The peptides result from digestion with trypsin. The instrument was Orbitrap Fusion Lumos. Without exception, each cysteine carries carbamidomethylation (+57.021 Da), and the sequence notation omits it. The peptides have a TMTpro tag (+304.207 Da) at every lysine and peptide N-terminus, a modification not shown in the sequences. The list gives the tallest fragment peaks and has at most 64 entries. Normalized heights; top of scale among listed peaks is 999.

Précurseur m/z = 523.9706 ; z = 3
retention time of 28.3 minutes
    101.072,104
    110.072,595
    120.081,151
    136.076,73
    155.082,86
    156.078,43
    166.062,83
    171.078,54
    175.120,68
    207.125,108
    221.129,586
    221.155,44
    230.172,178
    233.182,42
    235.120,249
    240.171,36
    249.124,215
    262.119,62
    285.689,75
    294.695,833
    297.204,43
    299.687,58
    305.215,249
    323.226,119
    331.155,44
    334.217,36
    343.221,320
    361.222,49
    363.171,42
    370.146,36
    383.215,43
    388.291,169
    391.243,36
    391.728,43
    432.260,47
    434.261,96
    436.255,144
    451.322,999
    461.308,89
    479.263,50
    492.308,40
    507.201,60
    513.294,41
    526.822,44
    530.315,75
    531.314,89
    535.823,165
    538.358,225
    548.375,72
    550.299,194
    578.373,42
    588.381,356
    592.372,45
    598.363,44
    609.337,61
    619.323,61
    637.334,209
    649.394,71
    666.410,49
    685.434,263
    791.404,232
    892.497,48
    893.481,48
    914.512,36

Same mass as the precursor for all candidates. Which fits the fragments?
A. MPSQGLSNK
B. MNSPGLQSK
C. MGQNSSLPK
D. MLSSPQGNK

The answer is B, MNSPGLQSK. b and y ions that find a matching peak: 2 for A, 7 for B, 3 for C and 2 for D.

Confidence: very high
Matched peaks: 101.072 is immonium Q, 305.215 is intact tag, 436.255 is b1, 451.322 is y1, 538.358 is y2, 550.299 is b2, 609.337 is a3, 619.323 is b3-H2O, 637.334 is b3, 649.394 is y3-NH3, 666.410 is y3, 791.404 is b5